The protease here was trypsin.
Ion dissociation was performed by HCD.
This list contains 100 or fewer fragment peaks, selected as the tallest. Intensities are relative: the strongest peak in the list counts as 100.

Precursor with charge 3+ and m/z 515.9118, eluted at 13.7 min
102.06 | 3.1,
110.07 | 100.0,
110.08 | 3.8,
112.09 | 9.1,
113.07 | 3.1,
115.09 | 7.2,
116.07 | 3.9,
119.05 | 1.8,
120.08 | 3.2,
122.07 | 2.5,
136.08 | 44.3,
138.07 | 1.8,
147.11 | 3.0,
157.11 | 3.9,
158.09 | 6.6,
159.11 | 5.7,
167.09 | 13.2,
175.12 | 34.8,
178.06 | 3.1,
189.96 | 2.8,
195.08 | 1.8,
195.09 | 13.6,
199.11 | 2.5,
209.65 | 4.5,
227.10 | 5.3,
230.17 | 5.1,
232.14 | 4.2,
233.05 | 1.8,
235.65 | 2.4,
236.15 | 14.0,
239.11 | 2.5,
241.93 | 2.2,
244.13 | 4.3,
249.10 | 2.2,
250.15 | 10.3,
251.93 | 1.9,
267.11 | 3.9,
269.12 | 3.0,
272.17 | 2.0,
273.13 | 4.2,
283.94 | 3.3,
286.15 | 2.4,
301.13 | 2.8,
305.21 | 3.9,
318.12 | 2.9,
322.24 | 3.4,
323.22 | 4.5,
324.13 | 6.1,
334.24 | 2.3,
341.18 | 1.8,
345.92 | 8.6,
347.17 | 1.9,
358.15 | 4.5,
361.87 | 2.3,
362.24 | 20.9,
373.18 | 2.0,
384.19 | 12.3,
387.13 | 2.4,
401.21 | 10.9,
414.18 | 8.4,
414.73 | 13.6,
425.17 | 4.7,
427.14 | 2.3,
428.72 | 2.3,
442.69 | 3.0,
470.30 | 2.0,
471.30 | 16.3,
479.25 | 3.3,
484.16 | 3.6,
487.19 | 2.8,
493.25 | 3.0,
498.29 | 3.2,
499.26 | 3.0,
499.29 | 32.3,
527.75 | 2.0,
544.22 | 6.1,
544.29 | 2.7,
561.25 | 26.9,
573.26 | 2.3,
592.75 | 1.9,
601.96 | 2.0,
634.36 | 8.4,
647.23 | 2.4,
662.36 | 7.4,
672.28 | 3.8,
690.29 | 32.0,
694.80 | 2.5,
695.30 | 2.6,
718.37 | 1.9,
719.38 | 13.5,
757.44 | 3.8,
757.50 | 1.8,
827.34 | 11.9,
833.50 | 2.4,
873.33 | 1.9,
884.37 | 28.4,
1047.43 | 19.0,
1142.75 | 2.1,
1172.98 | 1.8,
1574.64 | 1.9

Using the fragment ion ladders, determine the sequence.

Precursor: m/z 515.9118; charge: 3+; neutral mass: 1544.714 Da.

y fragments, read from the C-terminus, starting with one water and one proton (19.018):
y1 175.12: +156.10 = R
y3 401.21: +226.09 = possibly E + P
y4 561.25: +160.04 = C(+57.02)
y5 690.29: +129.04 = E
y6 827.34: +137.05 = H
y7 884.37: +57.03 = G
y8 1047.43: +163.06 = Y
From the final y ion to the full peptide (MH+): 498.29 = possibly G + H, after taking off the terminal +304.21

The b ions, taken from the N-terminus, build up from a proton (1.007):
b1 362.24: +361.23 = G with the terminal +304.21
b2 499.29: +137.05 = H
b3 662.36: +163.07 = Y
b4 719.38: +57.02 = G

Putting the steps together: [+304.2071]-GHYGHEC[+57.0215][gap 226.09]R. This is not a full sequence.

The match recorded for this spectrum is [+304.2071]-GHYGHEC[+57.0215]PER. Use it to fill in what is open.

226.09: PE, 226.095 by calculation
The whole peptide comes to 1544.712 Da, against 1544.714 measured.

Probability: 99%
What each peak is: immonium E at 102.06, immonium H at 110.07, immonium R-NH3 at 112.09, immonium Y at 136.08, y1-H2O at 157.11, y1-NH3 at 158.09, internal-GH-CO at 167.09, y1 at 175.12, internal-GH at 195.09, internal-PE-CO at 199.11, internal-PE at 227.10, internal-HE-CO at 239.11, internal-HE-H2O at 249.10, b2^2 at 250.15, internal-HE at 267.11, internal-HY-CO at 273.13, y2-H2O at 286.15, internal-HY at 301.13, intact tag at 305.21, internal-GHE at 324.13, a1 at 334.24, internal-HYG at 358.15, b1 at 362.24, y3-NH3 at 384.19, internal-EC[+57.0215]P at 387.13, y3 at 401.21, y6^2 at 414.18, internal-HEC[+57.0215] at 427.14, b5^2 at 428.72, y7^2 at 442.69, a2 at 471.30, internal-GHEC[+57.0215] at 484.16, internal-YGHE at 487.19, b6^2 at 493.25, b2 at 499.29, y4-NH3 at 544.22, y4 at 561.25, b7^2 at 573.26, y9^2 at 592.75, a3 at 634.36, b3 at 662.36, y5-H2O at 672.28, y5 at 690.29, b4 at 719.38, y6 at 827.34, y7 at 884.37, y8 at 1047.43